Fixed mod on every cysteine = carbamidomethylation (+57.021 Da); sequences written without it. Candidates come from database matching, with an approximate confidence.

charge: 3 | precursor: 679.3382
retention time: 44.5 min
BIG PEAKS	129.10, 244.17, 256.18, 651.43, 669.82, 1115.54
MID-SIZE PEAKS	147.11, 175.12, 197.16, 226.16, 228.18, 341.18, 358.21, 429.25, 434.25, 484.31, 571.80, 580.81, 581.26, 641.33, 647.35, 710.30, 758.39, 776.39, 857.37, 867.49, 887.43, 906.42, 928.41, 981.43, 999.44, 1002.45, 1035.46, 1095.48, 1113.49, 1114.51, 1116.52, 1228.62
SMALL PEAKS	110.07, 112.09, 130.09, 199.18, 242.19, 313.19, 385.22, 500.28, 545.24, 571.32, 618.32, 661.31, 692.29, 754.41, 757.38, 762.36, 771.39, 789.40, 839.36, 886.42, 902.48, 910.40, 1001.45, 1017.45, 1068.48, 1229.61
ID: VTKEETTIVEGSGSQDDIK (90%)
PTMs: none; Calculated mass: 2034.9957 Da; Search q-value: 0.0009; Precursor neutral mass: 2034.993 Da; Order taken from the database: V1-T7, G11-S12, G13-I18
Matched peaks:
y1: 147.11
y7: 762.36
y9: 906.42
y10: 1035.46
b7: 789.40
b8: 902.48
y1-H2O: 129.10
y1-NH3: 130.09
y2-H2O: 242.19
y10-H2O: 1017.45
y11-H2O: 1116.52
y12-H2O: 1229.61
b7-H2O: 771.39

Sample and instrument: Proteins were subjected to digestion with trypsin. The peptide ions were fragmented by HCD; the mass spectrometer was Orbitrap Exploris 480.